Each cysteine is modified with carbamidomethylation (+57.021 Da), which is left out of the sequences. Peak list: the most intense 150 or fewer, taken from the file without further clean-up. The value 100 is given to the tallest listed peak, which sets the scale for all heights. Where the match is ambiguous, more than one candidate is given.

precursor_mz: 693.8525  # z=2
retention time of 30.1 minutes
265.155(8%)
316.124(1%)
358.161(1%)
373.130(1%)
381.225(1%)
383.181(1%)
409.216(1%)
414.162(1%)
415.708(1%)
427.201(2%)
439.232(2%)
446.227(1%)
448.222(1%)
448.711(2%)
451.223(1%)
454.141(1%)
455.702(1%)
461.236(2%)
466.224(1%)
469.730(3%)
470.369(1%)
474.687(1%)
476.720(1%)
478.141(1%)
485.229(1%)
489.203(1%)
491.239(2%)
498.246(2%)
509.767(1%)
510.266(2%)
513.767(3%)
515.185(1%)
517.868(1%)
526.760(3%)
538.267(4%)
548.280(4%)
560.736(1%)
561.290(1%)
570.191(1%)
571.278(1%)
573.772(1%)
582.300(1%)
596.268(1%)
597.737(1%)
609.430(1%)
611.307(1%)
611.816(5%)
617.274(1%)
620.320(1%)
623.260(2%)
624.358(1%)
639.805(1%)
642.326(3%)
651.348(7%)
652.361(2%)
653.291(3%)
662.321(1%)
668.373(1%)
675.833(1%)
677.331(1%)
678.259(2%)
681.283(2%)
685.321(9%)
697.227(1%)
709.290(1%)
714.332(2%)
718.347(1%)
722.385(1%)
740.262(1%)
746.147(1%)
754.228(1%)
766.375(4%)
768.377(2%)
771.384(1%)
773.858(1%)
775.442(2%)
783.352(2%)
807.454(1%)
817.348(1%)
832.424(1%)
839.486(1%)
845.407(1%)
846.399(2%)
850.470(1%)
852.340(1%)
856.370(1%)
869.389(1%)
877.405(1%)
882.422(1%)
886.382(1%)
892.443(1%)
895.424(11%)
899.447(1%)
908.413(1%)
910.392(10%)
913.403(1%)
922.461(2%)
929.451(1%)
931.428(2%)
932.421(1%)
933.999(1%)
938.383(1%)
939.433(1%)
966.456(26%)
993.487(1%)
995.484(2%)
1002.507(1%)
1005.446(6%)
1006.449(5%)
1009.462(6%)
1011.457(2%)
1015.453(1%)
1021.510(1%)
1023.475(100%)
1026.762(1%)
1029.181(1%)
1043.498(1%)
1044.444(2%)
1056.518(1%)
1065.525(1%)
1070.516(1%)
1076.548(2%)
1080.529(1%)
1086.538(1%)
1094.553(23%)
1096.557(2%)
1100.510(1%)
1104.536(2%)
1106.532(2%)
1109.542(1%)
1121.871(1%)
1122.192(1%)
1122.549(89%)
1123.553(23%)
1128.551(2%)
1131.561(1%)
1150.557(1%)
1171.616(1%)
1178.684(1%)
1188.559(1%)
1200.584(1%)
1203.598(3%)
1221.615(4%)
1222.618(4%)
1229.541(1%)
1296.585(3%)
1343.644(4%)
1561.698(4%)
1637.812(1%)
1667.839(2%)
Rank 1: ITGHEIDEAGVVF 0.99
Modified residues: none
Precursor error: +5.6 ppm
Backbone bonds with an ion: 9 of 12
Precursor neutral mass: 1385.690 Da
Specificity: one end was not made by the enzyme
Ions assigned: b(10) (1023.475); b(11) (1122.549); b(9) (966.456); a(11) (1094.553); b(11) M+1 (1123.553); b(8) (895.424); y(2) (265.155); b(6) (651.348); b(5) (538.267); b(7) (766.375); b(12) (1221.615); b(12) M+1 (1222.618); b(12)-H2O (1203.598); a(10) (995.484); a(5) (510.266); b(11)-H2O (1104.536); b(8)-H2O (877.405); int EID (358.161); b(12)++ (611.307); a(4) (381.225); y(7)-H2O (718.347); b(4) (409.216)

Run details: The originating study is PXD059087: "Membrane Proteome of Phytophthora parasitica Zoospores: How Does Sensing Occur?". Sample species: Phytophthora nicotianae. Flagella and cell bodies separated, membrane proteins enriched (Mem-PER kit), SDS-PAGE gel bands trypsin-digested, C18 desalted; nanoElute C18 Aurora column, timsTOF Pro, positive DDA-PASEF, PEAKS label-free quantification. Recorded for this sample: material: zoospore flagella membrane fraction; time: zoospore stage; medium: V8 liquid medium, then 2% water agar for 7 days, zoospores released in water; extract: membrane-enriched (Mem-PER), SDS-PAGE gel band in-gel tryptic digest. The protease used was trypsin. The spectra were recorded on timsTOF Pro.